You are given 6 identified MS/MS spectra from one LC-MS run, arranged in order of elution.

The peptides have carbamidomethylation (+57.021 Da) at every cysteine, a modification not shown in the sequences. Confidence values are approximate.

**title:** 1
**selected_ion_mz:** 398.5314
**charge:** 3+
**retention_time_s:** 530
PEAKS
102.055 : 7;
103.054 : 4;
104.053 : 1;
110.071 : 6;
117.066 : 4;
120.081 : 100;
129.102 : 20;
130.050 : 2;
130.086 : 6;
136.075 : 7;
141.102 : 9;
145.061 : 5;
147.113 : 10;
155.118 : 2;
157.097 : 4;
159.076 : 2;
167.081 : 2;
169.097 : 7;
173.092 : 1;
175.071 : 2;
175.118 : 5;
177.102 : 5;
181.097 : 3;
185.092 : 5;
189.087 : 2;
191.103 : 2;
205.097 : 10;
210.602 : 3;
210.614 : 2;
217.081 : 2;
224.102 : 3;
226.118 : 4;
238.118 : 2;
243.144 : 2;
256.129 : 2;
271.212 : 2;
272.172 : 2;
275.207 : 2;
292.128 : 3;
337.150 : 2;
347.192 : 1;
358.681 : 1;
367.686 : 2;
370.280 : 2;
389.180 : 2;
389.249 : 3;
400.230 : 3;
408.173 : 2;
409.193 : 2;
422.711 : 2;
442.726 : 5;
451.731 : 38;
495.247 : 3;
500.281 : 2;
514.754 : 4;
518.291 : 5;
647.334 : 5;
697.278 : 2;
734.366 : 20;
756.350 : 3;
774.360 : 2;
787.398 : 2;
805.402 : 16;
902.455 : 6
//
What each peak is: 147.113: y1 | 275.207: y2 | 389.249: y3 | 518.291: y4 | 647.334: y5 | 734.366: y6 | 367.686: y6^2+ | 805.402: y7 | 902.455: y8 | 451.731: y8^2+ | 495.247: y9^2+ | 205.097: b2 | 292.128: b3 | 389.180: b4 | 129.102: y1-18 | 130.086: y1-17 | 500.281: y4-18 | 358.681: y6-18^2+ | 787.398: y7-18 | 442.726: y8-18^2+ | 514.754: y10-18^2+ | 177.102: a2 | 117.066: GS-28 internal | 141.102: PA-28 internal | 145.061: GS internal | 157.097: SP-28 internal | 159.076: AS internal | 167.081: SP-18 internal | 169.097: PA internal | 185.092: SP internal | 189.087: SE-28 internal | 217.081: SE internal | 238.118: SPA-18 internal | 243.144: NK internal | 256.129: SPA internal | 102.055: immonium E | 120.081: immonium F
Sequence: FGSPASEENKK 0.99
Monoisotopic mass: 1192.5724 Da; Precursor mass error: -0.0 ppm; Explained intensity: 82%; Protein match: SAP domain-containing ribonucleoprotein-like (LOC116306151, A0A6P8IY28)

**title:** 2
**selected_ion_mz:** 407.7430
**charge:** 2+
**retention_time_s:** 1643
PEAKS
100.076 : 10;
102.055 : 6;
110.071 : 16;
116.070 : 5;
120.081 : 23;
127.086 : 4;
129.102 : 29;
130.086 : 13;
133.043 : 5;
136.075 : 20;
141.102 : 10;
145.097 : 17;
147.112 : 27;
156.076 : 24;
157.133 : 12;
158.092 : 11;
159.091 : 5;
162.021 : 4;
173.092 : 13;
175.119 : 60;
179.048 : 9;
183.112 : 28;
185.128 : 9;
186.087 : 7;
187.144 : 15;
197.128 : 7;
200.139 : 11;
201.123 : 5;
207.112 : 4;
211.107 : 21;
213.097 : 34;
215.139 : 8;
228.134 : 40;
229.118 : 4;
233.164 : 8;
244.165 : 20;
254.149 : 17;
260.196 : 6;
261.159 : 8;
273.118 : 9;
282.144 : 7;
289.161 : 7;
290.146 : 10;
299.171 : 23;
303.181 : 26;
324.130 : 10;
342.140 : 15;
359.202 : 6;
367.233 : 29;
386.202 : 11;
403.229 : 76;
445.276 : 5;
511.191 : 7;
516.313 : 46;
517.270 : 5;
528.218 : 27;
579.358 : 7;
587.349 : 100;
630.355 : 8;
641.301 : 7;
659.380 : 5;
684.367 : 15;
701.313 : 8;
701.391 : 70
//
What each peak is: 175.119: y1 | 290.146: y2 | 403.229: y3 | 516.313: y4 | 587.349: y5 | 701.391: y6 | 228.134: b2 | 299.171: b3 | 158.092: y1-17 | 273.118: y2-17 | 386.202: y3-17 | 684.367: y6-17 | 211.107: b2-17 | 282.144: b3-17 | 200.139: a2 | 157.133: AI-28 internal | 185.128: AI internal | 186.087: NA internal | 201.123: LD-28 internal | 229.118: LD internal
Sequence: LNAILDR 0.99
Monoisotopic mass: 813.4709 Da; Precursor mass error: +0.7 ppm; Explained intensity: 49%; Protein match: Major antigen-like (LOC116302483, A0A6P8IMP2)

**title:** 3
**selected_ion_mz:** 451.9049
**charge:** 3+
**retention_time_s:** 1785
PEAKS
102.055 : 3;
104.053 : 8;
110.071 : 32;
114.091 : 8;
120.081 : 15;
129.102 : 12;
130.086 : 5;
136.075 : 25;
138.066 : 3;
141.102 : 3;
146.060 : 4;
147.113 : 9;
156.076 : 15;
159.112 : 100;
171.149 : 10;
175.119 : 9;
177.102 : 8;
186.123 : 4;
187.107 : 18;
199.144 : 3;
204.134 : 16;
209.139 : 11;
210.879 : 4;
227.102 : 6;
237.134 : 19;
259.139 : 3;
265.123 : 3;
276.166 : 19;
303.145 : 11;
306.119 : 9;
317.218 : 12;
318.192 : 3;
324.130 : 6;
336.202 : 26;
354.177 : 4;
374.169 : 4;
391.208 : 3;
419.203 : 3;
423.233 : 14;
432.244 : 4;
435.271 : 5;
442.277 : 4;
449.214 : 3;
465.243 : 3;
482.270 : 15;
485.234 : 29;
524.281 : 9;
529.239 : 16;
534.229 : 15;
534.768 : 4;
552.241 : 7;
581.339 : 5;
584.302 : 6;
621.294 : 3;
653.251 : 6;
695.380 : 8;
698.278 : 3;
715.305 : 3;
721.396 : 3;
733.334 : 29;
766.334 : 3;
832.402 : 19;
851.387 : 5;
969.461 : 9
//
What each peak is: 147.113: y1 | 204.134: y2 | 317.218: y3 | 159.112: y3^2+ | 432.244: y4 | 733.334: y7 | 832.402: y8 | 969.461: y9 | 485.234: y9^2+ | 534.768: y10^2+ | 584.302: y11^2+ | 187.107: b2 | 129.102: y1-18 | 130.086: y1-17 | 186.123: y2-18 | 171.149: VV-28 internal | 199.144: VV internal | 209.139: VH-28 internal | 237.134: VH internal | 336.202: VVH internal | 435.271: VVVH internal | 102.055: immonium E | 110.071: immonium H
Sequence: SVVVHVGEDDLGK 0.99
Monoisotopic mass: 1352.6936 Da; Precursor mass error: -0.5 ppm; Explained intensity: 56%; Protein match: Superoxide dismutase [Cu-Zn] (LOC116305326, A0A6P8IYQ1)

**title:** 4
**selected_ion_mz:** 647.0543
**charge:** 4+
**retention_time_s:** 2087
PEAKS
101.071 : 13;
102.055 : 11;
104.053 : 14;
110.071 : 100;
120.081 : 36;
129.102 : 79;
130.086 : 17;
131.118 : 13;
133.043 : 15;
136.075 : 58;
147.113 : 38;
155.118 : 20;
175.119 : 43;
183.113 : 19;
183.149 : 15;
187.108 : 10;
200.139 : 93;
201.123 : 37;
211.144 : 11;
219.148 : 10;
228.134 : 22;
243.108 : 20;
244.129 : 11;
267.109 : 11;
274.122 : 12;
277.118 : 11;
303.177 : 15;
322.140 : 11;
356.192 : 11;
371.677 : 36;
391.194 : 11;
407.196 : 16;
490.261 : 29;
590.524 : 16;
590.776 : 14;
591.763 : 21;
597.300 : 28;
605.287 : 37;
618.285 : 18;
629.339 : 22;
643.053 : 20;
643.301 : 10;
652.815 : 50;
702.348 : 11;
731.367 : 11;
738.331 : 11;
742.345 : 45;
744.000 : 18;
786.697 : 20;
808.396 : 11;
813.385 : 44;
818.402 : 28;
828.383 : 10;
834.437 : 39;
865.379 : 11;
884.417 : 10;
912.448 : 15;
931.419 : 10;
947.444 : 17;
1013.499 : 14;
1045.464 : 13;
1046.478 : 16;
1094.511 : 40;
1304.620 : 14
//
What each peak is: 175.119: y1 | 391.194: y3 | 490.261: y4 | 605.287: y5 | 742.345: y6 | 371.677: y6^2+ | 813.385: y7 | 407.196: y7^2+ | 912.448: y8 | 1013.499: y9 | 1304.620: y12 | 652.815: y12^2+ | 702.348: y13^2+ | 744.000: y20^3+ | 786.697: y21^3+ | 228.134: b2 | 931.419: b8 | 1045.464: b9 | 591.763: b10^2+ | 884.417: y16-18^2+ | 828.383: b15-18^2+ | 200.139: a2 | 183.113: TV-18 internal | 187.108: VS internal | 201.123: TV internal | 322.140: GYT internal | 102.055: immonium E | 104.053: immonium M | 110.071: immonium H | 136.075: immonium Y
Sequence: NIKEEDAMNHVAGYTVAHDVSER 0.99
Monoisotopic mass: 2584.1976 Da; Precursor mass error: -3.7 ppm; Explained intensity: 56%; Protein match: Fumarylacetoacetate hydrolase domain-containing protein 2-like (LOC116302201, A0A6P8IKK9)

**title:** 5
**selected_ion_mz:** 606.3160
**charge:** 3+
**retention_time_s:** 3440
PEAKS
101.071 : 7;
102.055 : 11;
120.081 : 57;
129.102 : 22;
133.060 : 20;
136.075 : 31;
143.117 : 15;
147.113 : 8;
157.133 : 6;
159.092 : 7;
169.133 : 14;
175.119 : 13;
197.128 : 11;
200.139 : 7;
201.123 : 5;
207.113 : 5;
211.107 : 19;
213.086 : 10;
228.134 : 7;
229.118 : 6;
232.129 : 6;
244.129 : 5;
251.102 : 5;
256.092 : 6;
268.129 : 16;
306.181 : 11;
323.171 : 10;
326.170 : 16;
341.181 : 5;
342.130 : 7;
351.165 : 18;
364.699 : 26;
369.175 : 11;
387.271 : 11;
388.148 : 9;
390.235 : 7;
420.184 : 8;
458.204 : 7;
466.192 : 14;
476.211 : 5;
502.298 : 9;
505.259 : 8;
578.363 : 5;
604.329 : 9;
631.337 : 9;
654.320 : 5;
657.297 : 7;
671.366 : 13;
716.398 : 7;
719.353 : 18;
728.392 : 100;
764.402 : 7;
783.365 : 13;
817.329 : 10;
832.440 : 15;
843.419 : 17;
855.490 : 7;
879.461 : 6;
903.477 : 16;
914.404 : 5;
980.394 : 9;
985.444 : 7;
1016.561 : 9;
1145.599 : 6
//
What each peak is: 147.113: y1 | 390.235: y3 | 505.259: y4 | 604.329: y5 | 719.353: y6 | 832.440: y7 | 903.477: y8 | 1016.561: y9 | 1145.599: y10 | 671.366: y12^2+ | 476.211: b4 | 129.102: y1-18 | 244.129: y2-18 | 388.148: b3-17 | 458.204: b4-18 | 654.320: b6-18 | 783.365: b7-18 | 101.071: a1 | 326.170: PVE internal | 102.055: immonium E | 120.081: immonium F
Sequence: QEFAPVELAIDVDKDK 0.99
Monoisotopic mass: 1815.9254 Da; Precursor mass error: +0.4 ppm; Explained intensity: 33%; Protein match: Titin-like isoform X3 (LOC116288075, A0A6P8HDK5)

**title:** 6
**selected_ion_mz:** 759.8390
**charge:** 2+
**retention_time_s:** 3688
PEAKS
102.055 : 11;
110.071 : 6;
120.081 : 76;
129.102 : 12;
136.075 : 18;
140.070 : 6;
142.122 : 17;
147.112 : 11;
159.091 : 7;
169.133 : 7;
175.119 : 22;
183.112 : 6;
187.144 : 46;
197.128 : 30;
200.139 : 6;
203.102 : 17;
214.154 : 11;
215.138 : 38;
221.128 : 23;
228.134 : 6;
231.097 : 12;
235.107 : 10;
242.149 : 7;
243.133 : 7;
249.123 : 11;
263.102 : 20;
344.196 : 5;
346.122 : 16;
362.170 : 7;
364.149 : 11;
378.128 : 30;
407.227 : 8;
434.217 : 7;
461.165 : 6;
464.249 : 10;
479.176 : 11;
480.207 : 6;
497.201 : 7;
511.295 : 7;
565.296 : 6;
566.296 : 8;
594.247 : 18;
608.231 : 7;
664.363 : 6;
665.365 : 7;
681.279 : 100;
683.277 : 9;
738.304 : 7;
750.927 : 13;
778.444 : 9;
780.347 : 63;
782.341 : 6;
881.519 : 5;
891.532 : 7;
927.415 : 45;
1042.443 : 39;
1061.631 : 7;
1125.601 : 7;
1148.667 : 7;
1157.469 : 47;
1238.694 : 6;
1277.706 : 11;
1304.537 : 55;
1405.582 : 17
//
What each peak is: 175.119: y1 | 434.217: y3 | 594.247: y4 | 681.279: y5 | 780.347: y6 | 927.415: y7 | 1042.443: y8 | 1157.469: y9 | 1304.537: y10 | 1405.582: y11 | 215.138: b2 | 197.128: b2-18 | 344.196: b3-18 | 187.144: a2 | 221.128: TF-28 internal | 235.107: FD-28 internal | 249.123: TF internal | 263.102: FD internal | 362.170: DFV internal | 364.149: TFD internal | 378.128: FDD internal | 479.176: TFDD internal | 120.081: immonium F
Sequence: ITFDDFVSCCVR 0.99
Monoisotopic mass: 1517.6643 Da; Precursor mass error: -0.6 ppm; Explained intensity: 67%; Protein match: Sorcin-like isoform X1 (LOC116305206, A0A6P8IVC6)

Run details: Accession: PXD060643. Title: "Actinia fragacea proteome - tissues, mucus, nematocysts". Sample organism: Actinia fragacea. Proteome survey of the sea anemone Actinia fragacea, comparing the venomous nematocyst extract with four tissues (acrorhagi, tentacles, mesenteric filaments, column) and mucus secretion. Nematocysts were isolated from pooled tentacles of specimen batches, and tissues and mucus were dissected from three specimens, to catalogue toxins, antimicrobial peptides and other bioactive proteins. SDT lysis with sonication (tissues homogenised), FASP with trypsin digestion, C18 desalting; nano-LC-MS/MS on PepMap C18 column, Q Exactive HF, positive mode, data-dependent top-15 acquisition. Sample conditions: extract: SDT buffer protein extract, trypsin digest. Digest: trypsin. The instrument was Q Exactive HF.